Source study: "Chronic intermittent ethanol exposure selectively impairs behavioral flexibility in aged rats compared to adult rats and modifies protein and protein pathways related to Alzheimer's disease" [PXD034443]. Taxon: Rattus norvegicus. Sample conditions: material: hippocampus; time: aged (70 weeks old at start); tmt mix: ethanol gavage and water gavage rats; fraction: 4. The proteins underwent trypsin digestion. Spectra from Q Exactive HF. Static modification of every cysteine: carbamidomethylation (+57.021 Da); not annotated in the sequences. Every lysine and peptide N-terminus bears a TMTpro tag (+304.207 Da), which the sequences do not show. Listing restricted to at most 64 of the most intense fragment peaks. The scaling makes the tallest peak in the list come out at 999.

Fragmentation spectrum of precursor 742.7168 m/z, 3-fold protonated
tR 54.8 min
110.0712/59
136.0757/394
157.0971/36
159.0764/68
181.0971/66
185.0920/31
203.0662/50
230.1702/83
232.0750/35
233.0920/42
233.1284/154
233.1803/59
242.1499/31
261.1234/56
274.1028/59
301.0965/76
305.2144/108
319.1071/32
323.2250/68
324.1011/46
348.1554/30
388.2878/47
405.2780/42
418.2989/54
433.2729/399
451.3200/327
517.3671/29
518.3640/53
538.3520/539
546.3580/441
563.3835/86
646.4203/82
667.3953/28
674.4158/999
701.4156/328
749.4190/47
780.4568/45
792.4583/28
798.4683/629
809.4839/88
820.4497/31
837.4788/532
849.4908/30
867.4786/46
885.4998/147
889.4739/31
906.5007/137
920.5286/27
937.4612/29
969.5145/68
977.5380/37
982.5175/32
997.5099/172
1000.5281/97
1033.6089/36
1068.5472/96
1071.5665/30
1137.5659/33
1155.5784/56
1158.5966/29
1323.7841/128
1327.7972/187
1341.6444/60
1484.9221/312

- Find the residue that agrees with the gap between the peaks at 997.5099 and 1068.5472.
  For a gap of 71.0373, the match is alanine (A), with residue mass 71.0371.

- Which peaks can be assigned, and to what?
  674.42	b3
798.47	y4
538.35	y2
837.48	b4
546.36	b2
433.27	b1
136.08	imm. Y
701.42	y3
451.32	y1
997.51	b5
233.13	internal PY-CO
885.50	y5
305.21	cleaved tag
1000.53	y6
1068.55	b6
809.48	a4
646.42	a3
301.10	internal CAS-H2O
159.08	internal AS
969.51	a5
1341.64	b9
274.10	internal SAD
261.12	internal PY
1155.58	b7
518.36	a2
203.07	internal DS
324.10	internal YC
780.46	y4-H2O
405.28	a1
157.10	internal SP-CO
232.08	internal CA
1137.57	b7-H2O
319.11	internal CAS
982.52	y6-H2O
185.09	internal SP
242.15	internal LQ
820.45	b4-NH3
348.16	internal SPY
1071.57	y7
1158.60	y8

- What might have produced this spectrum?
  #1 QLQYCASADSPYSK, probability 0.99

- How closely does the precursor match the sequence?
  The calculated value is m/z 742.7167, and the resulting error is +0.1 ppm.

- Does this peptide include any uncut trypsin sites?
  None were missed.

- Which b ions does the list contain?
  b1, b2, b3, b4, b5, b6, b7 and b9.